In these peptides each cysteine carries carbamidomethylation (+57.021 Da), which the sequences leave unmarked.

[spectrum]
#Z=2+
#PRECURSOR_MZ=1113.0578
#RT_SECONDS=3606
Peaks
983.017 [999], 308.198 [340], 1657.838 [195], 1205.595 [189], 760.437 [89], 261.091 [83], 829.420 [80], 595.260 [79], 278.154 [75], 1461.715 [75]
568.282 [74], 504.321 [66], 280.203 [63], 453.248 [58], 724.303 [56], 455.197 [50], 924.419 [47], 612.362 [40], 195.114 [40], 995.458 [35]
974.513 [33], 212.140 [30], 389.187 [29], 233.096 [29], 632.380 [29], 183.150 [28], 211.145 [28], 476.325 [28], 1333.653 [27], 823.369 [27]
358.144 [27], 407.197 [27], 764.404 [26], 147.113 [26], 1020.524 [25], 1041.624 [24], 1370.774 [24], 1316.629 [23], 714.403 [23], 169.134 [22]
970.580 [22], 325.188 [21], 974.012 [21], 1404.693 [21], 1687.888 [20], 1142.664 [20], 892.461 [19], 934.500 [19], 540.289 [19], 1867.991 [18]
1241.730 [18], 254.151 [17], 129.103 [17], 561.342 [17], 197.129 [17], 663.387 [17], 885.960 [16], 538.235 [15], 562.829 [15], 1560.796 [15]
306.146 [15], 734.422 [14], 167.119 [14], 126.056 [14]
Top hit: MEPPLPVGAQPLATVEGMEMK
Confidence: 99%
Modified residues: none
Calculated mass: 2224.0942 Da
Error: +3.1 ppm
Bonds covered: 18 of 20
Protein match: Inositol polyphosphate 5-phosphatase OCRL (OCRL, Q01968)
Species: Homo sapiens
Peak labels: {"983.017": "y19++", "308.198": "int PPL", "1657.838": "y16", "1205.595": "y11", "261.091": "b2", "829.420": "y16++", "595.260": "y5", "278.154": "y2", "1461.715": "y14", "568.282": "b5", "504.321": "int PPLPV", "453.248": "int PVGAQ", "724.303": "y6", "455.197": "b4", "924.419": "y8", "195.114": "int PP", "995.458": "y9", "974.513": "y19-H2O++ iso1", "389.187": "y3-H2O", "233.096": "a2", "183.150": "int PL-CO", "211.145": "int PL", "1333.653": "y12", "823.369": "y7", "358.144": "b3", "407.197": "y3", "764.404": "b7", "147.113": "y1", "1020.524": "b10", "1316.629": "y12-NH3", "169.134": "int PV-CO", "325.188": "int PVGA", "974.012": "y19-H2O++", "1404.693": "y13", "1687.888": "b17", "892.461": "b9", "540.289": "a5", "254.151": "int PVG", "129.103": "y1-H2O", "561.342": "int PPLPVG", "197.129": "int PV", "885.960": "y17++", "538.235": "y4", "1560.796": "y15", "167.119": "int PP-CO"}

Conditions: Sample origin: Homo sapiens. Digestion enzyme: trypsin. Fragmentation mode: HCD.